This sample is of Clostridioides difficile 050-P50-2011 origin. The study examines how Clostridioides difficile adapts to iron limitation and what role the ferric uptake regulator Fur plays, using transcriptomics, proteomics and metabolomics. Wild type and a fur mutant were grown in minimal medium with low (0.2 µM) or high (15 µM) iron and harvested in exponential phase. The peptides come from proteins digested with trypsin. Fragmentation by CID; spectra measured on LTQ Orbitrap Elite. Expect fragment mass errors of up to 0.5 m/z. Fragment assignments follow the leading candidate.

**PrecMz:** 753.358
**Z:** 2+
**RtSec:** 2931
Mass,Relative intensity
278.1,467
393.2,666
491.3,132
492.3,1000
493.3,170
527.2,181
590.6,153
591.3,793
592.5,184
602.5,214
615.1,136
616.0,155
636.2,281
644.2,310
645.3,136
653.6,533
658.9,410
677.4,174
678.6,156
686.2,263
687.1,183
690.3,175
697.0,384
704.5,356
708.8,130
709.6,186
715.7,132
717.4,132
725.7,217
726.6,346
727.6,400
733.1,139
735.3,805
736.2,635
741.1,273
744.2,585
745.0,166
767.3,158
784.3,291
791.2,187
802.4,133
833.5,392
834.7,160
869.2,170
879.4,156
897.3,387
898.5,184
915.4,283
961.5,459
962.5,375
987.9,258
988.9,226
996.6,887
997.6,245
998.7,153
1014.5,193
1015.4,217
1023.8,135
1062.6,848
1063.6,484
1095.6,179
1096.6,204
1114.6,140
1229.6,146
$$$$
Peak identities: 278.1 (y2 +MK) | 393.2 (y3 +D) | 492.3 (y4 +V) | 591.3 (y5 +V) | 704.5 (y6 +L) | 833.5 (y7 +E) | 961.5 (y8 +Q) | 1062.6 (y9 +T) | 653.6 (y11++ +NE) | 802.4 (b7) | 915.4 (b8 +L) | 1014.5 (b9 +V) | 527.2 (b5-H2O) | 784.3 (b7-H2O) | 1095.6 (b10-H2O) | 1096.6 (b10-NH3) | 744.2 (precursor-H2O++) | 493.3 (y4 isotope) | 592.5 (y5 isotope) | 834.7 (y7 isotope) | 1063.6 (y9 isotope)
Top candidate: EANETQELVVDMK 99%
PTMs: none
Chemical formula: C62H104N16O25S
Calculated monoisotopic mass: 1504.7079 Da
Explained intensity: 44%
Backbone bonds with an ion: 9 of 12
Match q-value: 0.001
Protein: D-proline reductase (Dithiol) proprotein PrdA (prdA, A0A9P3YR60)
Protein positions: 209-221
Measured neutral mass: 1504.701 Da
Order not shown by the fragments: E1-A2, N3-E4, M12-K13